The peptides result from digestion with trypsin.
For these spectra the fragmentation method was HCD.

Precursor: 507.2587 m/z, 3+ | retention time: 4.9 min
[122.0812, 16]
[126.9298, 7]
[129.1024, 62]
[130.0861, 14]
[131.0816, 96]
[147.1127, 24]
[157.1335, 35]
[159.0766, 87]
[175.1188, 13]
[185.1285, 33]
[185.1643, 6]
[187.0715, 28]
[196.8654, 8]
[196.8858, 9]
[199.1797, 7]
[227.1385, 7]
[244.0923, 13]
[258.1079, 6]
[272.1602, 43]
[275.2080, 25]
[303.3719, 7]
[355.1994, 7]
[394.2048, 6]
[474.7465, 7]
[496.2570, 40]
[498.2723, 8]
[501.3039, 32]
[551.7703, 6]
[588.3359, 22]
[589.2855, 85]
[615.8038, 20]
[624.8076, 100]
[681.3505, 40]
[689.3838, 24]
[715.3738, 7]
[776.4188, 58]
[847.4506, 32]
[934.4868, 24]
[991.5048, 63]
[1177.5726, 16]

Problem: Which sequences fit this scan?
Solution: SALAGEGSASTSPEKK
Posterior probability: 99%

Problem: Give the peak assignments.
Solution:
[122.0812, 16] ?
[126.9298, 7] ?
[129.1024, 62] y1-H2O
[130.0861, 14] y1-NH3
[131.0816, 96] a2
[147.1127, 24] y1
[157.1335, 35] int. AL-CO
[159.0766, 87] b2
[175.1188, 13] ?
[185.1285, 33] int. AL
[185.1643, 6] ?
[187.0715, 28] int. GE
[196.8654, 8] ?
[196.8858, 9] ?
[199.1797, 7] ?
[227.1385, 7] ?
[244.0923, 13] int. GEG
[258.1079, 6] int. AGE
[272.1602, 43] b3
[275.2080, 25] y2
[303.3719, 7] ?
[355.1994, 7] int. PEK
[394.2048, 6] ?
[474.7465, 7] ?
[496.2570, 40] y10²⁺
[498.2723, 8] ?
[501.3039, 32] y4
[551.7703, 6] y11-H2O²⁺
[588.3359, 22] y5
[589.2855, 85] y12²⁺
[615.8038, 20] y13-H2O²⁺
[624.8076, 100] y13²⁺
[681.3505, 40] y14²⁺
[689.3838, 24] y6
[715.3738, 7] ?
[776.4188, 58] y7
[847.4506, 32] y8
[934.4868, 24] y9
[991.5048, 63] y10
[1177.5726, 16] y12